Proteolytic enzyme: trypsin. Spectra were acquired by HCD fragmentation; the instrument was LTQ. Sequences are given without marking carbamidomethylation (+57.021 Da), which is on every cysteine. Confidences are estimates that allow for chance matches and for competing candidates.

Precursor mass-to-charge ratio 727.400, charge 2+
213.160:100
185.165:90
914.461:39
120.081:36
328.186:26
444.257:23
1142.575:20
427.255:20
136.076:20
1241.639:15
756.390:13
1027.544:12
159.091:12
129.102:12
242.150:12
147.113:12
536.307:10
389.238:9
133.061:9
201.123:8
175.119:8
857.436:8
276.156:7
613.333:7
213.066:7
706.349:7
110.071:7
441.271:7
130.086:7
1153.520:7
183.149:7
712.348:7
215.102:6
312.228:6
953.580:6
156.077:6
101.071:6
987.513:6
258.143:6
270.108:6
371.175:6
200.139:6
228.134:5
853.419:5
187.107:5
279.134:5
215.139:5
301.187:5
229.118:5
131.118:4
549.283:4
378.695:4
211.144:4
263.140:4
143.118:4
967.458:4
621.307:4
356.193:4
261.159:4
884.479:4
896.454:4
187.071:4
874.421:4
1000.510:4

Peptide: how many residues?
Length: 13 residues.

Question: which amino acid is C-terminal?
Lysine, i.e. K.

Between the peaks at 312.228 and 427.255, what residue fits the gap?
It works out to 115.027, which fits aspartate (D) (residue mass 115.027).

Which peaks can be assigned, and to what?
120.081 = Imm-F, 129.102 = y1-H2O, 130.086 = y1-NH3, 136.076 = Imm-Y, 147.113 = y1, 185.165 = a2, 187.107 = internal VD-CO, 201.123 = internal DI-CO, 213.160 = b2, 215.102 = internal VD, 229.118 = internal DI, 258.143 = y2-H2O, 261.159 = internal FI, 276.156 = y2, 312.228 = b3, 328.186 = internal LVD, 389.238 = y3, 427.255 = b4, 441.271 = internal LVDI, 536.307 = y4, 756.390 = y6, 857.436 = y7, 896.454 = y8-H2O, 914.461 = y8, 1027.544 = y9, 1142.575 = y10, 1241.639 = y11

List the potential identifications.
1. VLVDIGTGYFIEK (almost certain)

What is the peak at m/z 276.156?
Ion y2 is the peak at m/z 276.156: the last 2 residues (EK), charge 1+.

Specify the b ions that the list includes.
b2, b3 and b4.